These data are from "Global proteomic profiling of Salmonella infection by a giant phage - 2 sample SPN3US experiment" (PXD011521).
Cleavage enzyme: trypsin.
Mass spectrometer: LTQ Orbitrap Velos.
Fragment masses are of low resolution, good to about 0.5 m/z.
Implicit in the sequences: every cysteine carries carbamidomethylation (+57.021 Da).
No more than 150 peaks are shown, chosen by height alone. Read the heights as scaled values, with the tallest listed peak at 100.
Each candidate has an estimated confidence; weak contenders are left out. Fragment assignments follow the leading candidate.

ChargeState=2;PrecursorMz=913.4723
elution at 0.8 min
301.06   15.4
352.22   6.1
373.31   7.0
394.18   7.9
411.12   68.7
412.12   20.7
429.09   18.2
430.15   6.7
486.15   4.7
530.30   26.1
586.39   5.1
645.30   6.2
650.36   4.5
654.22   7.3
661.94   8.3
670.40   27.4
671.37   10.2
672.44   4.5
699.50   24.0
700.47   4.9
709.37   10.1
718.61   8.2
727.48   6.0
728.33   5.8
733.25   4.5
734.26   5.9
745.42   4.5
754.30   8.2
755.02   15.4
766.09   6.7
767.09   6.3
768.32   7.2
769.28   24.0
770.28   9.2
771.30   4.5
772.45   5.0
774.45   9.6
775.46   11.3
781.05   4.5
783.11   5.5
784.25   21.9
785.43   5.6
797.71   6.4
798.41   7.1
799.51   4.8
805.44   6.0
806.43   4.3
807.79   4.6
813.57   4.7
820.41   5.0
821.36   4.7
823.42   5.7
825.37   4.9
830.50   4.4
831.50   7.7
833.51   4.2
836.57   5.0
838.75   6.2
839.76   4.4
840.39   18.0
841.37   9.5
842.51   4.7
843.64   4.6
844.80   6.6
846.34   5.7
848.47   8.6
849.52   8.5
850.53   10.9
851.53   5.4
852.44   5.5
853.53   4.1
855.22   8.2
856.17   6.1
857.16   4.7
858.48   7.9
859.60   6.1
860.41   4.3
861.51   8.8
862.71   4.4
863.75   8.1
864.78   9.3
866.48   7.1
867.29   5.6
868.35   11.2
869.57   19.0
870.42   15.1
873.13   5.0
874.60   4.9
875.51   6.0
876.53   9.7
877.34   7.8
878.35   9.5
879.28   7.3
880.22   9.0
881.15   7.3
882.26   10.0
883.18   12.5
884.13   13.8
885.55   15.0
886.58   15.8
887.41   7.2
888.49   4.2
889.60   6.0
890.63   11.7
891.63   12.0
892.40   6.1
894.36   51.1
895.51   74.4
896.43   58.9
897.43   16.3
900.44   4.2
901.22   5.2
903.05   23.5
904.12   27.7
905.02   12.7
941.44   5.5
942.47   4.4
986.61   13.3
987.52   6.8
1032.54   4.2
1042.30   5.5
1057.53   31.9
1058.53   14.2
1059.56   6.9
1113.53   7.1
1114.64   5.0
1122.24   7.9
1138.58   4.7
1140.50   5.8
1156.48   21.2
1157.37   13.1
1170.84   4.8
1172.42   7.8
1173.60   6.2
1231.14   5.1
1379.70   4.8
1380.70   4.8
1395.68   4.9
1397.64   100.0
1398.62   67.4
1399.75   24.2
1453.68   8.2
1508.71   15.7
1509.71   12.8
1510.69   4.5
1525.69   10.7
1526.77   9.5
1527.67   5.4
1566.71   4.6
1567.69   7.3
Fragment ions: 373.31 (y3 +LLK), 670.40 (y6 +PSL), 885.55 (y8 +TN), 986.61 (y9 +T), 1057.53 (y10 +A), 1397.64 (y13 +PQD), 699.50 (y13^2), 1525.69 (y14 +Q), 301.06 (b2 +HY), 429.09 (b3 +Q), 654.22 (b5 +PQ), 769.28 (b6 +D), 840.39 (b7 +A), 941.44 (b8 +T), 1042.30 (b9 +T), 1156.48 (b10 +N), 1453.68 (b13 +PSL), 1566.71 (b14 +L), 1379.70 (y13-H2O), 1508.71 (y14-NH3), 411.12 (b3-H2O), 430.15 (b3 isotope), 671.37 (y6 isotope), 770.28 (b6 isotope), 841.37 (b7 isotope), 987.52 (y9 isotope), 1058.53 (y10 isotope), 1157.37 (b10 isotope), 1398.62 (y13 isotope), 1509.71 (y14-NH3 isotope), 1526.77 (y14 isotope)
Leading candidate: HYQPQDATTNPSLLLK
Certainty: almost certain, 99%
Other possibilities: nothing close
Mods: none
Molecular formula: C81H128N22O26
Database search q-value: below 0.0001
Neutral mass: 1824.930 Da